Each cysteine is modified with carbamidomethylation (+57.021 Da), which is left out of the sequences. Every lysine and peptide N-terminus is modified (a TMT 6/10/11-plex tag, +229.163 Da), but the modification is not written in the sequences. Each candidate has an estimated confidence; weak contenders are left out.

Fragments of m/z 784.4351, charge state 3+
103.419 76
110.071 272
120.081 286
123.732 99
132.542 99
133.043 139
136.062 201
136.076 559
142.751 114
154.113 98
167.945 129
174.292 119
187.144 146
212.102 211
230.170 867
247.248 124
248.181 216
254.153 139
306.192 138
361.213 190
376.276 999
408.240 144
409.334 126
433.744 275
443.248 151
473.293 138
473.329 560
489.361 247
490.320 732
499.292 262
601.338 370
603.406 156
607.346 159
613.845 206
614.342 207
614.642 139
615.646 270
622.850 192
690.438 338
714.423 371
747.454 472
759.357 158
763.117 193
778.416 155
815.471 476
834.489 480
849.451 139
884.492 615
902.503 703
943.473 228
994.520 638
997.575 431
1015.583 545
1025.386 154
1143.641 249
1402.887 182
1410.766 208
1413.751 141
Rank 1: LEELTSLQTLCSGSINK
Certainty: 99%
Matched intensity: 53%
From protein: Transmembrane protein 120B (TMEM120B, A0ABI7Z250)
Protein positions: 33-49
Organism: Felis catus
Neutral mass: 2350.283 Da
Order not shown by the fragments: L1-E3, T9-L10
Annotated peaks: imm. C(cam) = 133.043, cleaved tag = 230.170, y1 = 376.276, y2-NH3 = 473.293, y2 = 490.320, b3 = 601.338, y3 = 603.406, y4 = 690.438, b4 = 714.423, y5 = 747.454, b5 = 815.471, y6 = 834.489, b6-H2O = 884.492, b6 = 902.503, y7 = 994.520, b7-H2O = 997.575, b7 = 1015.583, b8 = 1143.641

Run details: Sample origin: Felis catus. Experimental condition: material: kidney medulla. Peptides were generated by digestion with trypsin. These spectra were measured on Orbitrap Fusion Lumos.